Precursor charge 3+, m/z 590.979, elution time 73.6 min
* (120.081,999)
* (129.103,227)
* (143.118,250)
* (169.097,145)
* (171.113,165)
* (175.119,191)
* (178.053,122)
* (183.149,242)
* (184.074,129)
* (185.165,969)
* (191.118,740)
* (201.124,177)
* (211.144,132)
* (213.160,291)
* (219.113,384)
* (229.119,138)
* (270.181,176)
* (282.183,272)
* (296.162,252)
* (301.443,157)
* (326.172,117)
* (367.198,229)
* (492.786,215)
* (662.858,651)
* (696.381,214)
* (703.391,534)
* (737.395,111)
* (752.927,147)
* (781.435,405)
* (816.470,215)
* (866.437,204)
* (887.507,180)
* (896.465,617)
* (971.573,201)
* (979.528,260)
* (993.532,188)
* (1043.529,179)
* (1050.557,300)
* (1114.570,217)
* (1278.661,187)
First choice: AFLDPLAFPDKYAFR - 0.90
Molecular formula: C87H123N19O21
Explained intensity: 38%
Cleavages seen: 6 of 14
Source protein: Aminopeptidase NAALADL1 (naaladl1, A2BGQ8)
Protein positions: 668-682
Species: Danio rerio
Residues the ladder does not order: A1-F2, L3-D4, P5-L6, P9-F14
Annotated peaks: {"imm. F": 120.08, "a(2)": 191.12, "y(11)(2+)": 662.86, "y(7)": 896.47, "b(2)": 219.11, "internal-PLA": 282.18, "y(9)": 1114.57, "y(1)": 175.12, "y(8)": 1043.53, "internal-LDP": 326.17}

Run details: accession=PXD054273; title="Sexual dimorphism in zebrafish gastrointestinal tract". This one is from Danio rerio. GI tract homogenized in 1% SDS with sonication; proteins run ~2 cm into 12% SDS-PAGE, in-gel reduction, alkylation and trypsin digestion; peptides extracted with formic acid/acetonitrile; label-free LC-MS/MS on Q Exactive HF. Sample conditions: material: gastrointestinal tract. Peptides were produced with trypsin as the protease. For these measurements the instrument was Q Exactive HF and fragmentation was done by HCD.